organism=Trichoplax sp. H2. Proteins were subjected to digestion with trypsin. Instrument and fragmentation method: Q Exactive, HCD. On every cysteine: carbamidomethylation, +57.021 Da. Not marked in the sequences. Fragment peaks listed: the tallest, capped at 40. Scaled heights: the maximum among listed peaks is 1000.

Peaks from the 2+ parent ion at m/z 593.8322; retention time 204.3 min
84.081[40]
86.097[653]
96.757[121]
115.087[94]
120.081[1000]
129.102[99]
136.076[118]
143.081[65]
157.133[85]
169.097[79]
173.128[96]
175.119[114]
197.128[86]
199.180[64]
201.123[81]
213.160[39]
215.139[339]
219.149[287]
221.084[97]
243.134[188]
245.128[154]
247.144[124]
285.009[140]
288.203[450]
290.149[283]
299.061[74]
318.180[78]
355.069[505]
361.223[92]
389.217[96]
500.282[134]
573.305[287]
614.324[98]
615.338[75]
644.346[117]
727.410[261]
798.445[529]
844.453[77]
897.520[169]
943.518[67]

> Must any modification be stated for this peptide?
The answer is no.

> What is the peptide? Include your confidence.
AAFVAINPDLR
Conf.: very high

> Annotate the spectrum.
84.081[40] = ?
86.097[653] = immonium L/I
96.757[121] = ?
115.087[94] = a2
120.081[1000] = immonium F
129.102[99] = ?
136.076[118] = ?
143.081[65] = b2
157.133[85] = ?
169.097[79] = ?
173.128[96] = ?
175.119[114] = y1
197.128[86] = ?
199.180[64] = ?
201.123[81] = ?
213.160[39] = ?
215.139[339] = ?
219.149[287] = int(FV-CO)
221.084[97] = ?
243.134[188] = ?
245.128[154] = ?
247.144[124] = int(FV)
285.009[140] = ?
288.203[450] = y2
290.149[283] = b3
299.061[74] = ?
318.180[78] = int(AFV)
355.069[505] = ?
361.223[92] = a4
389.217[96] = b4
500.282[134] = y4
573.305[287] = ?
614.324[98] = y5
615.338[75] = ?
644.346[117] = ?
727.410[261] = y6
798.445[529] = y7
844.453[77] = ?
897.520[169] = y8
943.518[67] = ?

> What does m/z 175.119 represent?
For m/z 175.119, the assignment is y1: the last residue (R), charge 1+.

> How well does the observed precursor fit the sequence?
Against the calculated m/z of 593.8326, the error is -0.6 ppm.

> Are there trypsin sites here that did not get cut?
The peptide contains none.

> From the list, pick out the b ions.
b2, b3 and b4.